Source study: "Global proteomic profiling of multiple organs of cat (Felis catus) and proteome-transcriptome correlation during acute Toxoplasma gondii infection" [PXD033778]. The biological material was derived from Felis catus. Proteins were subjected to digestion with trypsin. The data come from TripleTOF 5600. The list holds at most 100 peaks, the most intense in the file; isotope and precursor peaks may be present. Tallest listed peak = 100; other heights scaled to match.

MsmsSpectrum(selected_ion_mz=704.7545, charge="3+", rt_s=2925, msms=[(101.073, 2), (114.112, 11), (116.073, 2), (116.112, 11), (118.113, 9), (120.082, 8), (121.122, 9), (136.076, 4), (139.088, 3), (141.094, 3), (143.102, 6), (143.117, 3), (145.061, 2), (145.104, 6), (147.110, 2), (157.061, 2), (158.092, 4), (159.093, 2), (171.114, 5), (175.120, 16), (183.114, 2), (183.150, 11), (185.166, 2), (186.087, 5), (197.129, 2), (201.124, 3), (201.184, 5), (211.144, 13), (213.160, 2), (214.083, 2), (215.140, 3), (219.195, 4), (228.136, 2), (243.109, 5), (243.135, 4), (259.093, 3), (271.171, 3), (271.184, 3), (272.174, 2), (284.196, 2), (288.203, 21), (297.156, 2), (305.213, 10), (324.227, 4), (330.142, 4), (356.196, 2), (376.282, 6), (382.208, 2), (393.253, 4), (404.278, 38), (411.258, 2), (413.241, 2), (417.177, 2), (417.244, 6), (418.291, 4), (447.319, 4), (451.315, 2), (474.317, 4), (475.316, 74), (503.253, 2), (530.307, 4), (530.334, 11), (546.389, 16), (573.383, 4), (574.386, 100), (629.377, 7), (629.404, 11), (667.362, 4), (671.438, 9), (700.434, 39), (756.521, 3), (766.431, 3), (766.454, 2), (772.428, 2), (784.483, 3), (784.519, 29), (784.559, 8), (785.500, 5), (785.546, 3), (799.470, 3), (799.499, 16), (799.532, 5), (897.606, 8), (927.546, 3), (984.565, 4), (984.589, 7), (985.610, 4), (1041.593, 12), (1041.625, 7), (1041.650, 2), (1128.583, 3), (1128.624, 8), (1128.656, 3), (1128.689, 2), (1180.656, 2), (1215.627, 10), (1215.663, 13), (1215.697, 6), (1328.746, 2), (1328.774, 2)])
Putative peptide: (+304.21)-VAVPLLSSGGQVAVLELR
Posterior probability: 99%
Formula: C88[13C]7H166N25[15N]O27 | Calculated monoisotopic mass: 2111.2621 Da | Error: -9.7 ppm | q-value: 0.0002 | From protein: Coronin (LOC101093982, A0ABI7WHQ9) | Position in protein: 509-526 | Precursor neutral mass: 2111.242 Da | Order taken from the database: none
Assignments: 114.112 [reporter ion] | 116.112 [reporter ion] | 118.113 [reporter ion] | 121.122 [reporter ion] | 143.117 [internal AV-CO] | 145.061 [internal SG] | 158.092 [y1-NH3] | 171.114 [internal AV] | 175.120 [y1] | 183.114 [internal LS-H2O] | 183.150 [internal PL-CO] | 185.166 [internal VL-CO] | 186.087 [internal GQ] | 197.129 [internal VP] | 201.124 [internal LS] | 211.144 [internal PL] | 213.160 [internal VL] | 215.140 [internal LE-CO] | 243.109 [internal GGQ] | 243.135 [internal LE] | 271.171 [y2-NH3] | 284.196 [internal AVL] | 288.203 [y2] | 305.213 [intact tag] | 324.227 [internal PLL] | 330.142 [internal SGGQ] | 376.282 [a1] | 404.278 [b1] | 411.258 [internal PLLS] | 417.244 [y3] | 447.319 [a2] | 475.316 [b2] | 530.334 [y4] | 546.389 [a3] | 574.386 [b3] | 629.404 [y5] | 671.438 [b4] | 700.434 [y6] | 756.521 [a5] | 784.519 [b5] | 799.499 [y7] | 897.606 [b6] | 927.546 [y8] | 984.589 [y9] | 1041.593 [y10] | 1128.624 [y11] | 1128.689 [b9] | 1215.663 [y12] | 1328.746 [y13]